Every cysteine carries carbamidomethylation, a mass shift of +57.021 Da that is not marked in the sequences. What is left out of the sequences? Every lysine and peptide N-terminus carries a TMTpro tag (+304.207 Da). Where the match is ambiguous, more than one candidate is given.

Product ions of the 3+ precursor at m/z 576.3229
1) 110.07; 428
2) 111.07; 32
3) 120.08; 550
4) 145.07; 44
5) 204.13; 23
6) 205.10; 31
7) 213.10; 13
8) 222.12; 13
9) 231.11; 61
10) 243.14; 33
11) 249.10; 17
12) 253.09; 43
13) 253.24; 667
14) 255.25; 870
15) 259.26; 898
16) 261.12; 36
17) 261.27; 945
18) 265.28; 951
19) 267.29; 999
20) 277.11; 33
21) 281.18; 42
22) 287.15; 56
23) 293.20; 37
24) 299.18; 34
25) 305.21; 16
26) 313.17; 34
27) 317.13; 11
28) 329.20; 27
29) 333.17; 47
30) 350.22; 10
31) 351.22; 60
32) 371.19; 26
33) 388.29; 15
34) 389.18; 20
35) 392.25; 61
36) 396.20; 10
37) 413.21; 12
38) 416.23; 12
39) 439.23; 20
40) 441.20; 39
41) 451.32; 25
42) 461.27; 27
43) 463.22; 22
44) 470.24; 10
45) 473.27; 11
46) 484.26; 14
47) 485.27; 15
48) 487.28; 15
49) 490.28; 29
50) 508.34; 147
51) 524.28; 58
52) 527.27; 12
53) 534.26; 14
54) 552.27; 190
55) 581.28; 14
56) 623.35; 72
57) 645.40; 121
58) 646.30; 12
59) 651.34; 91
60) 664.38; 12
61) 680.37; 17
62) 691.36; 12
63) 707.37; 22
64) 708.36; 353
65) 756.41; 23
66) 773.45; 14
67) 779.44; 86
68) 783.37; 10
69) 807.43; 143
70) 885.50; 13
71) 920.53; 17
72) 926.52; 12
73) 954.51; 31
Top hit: SCVGVFQHGK
Reliability: almost certain
Mods: only the fixed ones; Molecular formula: C64[13C]14H125N17[15N]4O20S; Monoisotopic mass: 1725.9482 Da; Bonds covered: 9 of 9; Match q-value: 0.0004; Cleavage: one end was not made by the enzyme
What each peak is: 451.32 y1; 508.34 y2; 645.40 y3; 773.45 y4; 920.53 y5; 392.25 b1; 552.27 b2; 651.34 b3; 708.36 b4; 807.43 b5; 954.51 b6; 524.28 a2; 623.35 a3; 680.37 a4; 779.44 a5; 317.13 internal CVG; 110.07 Imm-H; 120.08 Imm-F; 305.21 whole tag

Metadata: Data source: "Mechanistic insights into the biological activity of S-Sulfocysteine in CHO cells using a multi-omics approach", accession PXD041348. In terms of species, the sample is from Cricetulus griseus. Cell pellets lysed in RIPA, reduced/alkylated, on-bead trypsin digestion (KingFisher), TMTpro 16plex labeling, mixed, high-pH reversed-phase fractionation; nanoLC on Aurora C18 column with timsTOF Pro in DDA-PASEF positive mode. Experimental condition: run type: fraction series; strain: CHO-K1 GS; material: cells; extract: tryptic peptides, high pH reversed-phase fraction; fraction: fraction 4. Protein digestion was performed with trypsin. Instrument: timsTOF Pro.